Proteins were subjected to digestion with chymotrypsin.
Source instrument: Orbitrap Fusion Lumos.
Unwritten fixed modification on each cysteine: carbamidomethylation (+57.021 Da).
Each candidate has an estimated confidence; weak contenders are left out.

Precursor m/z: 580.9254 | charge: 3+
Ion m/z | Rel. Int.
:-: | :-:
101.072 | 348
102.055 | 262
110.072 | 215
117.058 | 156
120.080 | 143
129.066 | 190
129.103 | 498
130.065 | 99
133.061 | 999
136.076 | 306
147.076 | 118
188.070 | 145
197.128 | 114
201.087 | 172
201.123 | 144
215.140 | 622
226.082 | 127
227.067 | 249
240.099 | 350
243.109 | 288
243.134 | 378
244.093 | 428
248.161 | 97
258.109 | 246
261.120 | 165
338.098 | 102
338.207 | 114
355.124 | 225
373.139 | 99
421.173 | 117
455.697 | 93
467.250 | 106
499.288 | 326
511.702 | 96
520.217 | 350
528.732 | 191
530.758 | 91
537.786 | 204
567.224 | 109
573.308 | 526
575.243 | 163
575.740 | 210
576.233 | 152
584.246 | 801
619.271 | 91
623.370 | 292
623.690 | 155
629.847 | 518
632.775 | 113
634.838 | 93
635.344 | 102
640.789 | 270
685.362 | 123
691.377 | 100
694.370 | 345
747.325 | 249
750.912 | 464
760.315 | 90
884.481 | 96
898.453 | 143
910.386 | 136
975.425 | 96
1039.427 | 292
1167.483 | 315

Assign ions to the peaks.
133.061 [y1]; 261.120 [y2]; 619.271 [b5]; 747.325 [b6]; 910.386 [b7]; 455.697 [b7++]; 1039.427 [b8]; 520.217 [b8++]; 1167.483 [b9]; 584.246 [b9++]; 640.789 [b10++]; 243.109 [y2-H2O]; 244.093 [y2-NH3]; 373.139 [y3-NH3]; 258.109 [b4-NH3++]; 975.425 [b8-CH4SO]; 511.702 [b8-NH3++]; 575.740 [b9-NH3++]; 421.173 [internal-QYE]; 101.072 [imm Q]; 102.055 [imm E]; 136.076 [imm Y]

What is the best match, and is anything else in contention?
* NNM[+15.9949]RSQYEQLAEQN - almost certain, 99%

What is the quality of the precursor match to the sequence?
Compared with the calculated m/z (580.9250), the error amounts to +0.6 ppm.

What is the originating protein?
Keratin, type I cytoskeletal 10 (KRT10, P13645), residues 319 to 332.

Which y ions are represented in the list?
y1 and y2.

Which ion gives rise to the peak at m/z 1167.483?
Peak m/z 1167.483 -> b9: the first 9 residues (NNMRSQYEQ), charge 1+.